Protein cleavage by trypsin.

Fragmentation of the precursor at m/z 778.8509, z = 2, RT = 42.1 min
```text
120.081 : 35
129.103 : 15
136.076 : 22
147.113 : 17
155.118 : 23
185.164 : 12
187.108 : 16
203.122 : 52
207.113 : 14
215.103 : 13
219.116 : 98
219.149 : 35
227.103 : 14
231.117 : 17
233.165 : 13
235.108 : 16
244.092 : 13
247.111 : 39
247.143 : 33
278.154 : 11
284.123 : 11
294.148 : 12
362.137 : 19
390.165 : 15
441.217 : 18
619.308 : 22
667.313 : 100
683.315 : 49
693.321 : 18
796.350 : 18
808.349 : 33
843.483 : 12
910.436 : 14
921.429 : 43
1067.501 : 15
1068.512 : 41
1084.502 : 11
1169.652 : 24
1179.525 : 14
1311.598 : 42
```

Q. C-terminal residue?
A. Lysine, i.e. K.

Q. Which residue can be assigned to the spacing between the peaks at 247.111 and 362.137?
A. Spacing 115.026 -> aspartate (D), residue mass 115.027.

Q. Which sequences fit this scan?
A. M(ox)VDQGTLEPEYMK
Confidence in the match: confident

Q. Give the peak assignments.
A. 667.31 -> y5, 219.12 -> a2, 247.11 -> b2, 136.08 -> imm. Y, 362.14 -> b3, 796.35 -> y6, 441.22 -> y3, 147.11 -> y1, 390.17 -> y6-NH3++, 129.10 -> y1-H2O, 1067.50 -> y9, 278.15 -> y2

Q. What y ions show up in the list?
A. y1, y2, y3, y5, y6 and y9.

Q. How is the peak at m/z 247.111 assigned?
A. Identity of m/z 247.111: b2 - the first 2 residues (MV), charge 1+.

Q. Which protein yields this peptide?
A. Carnitine O-acetyltransferase, mitochondrial (SMACR_01845, A0A8S9A5W8), residues 182 to 194.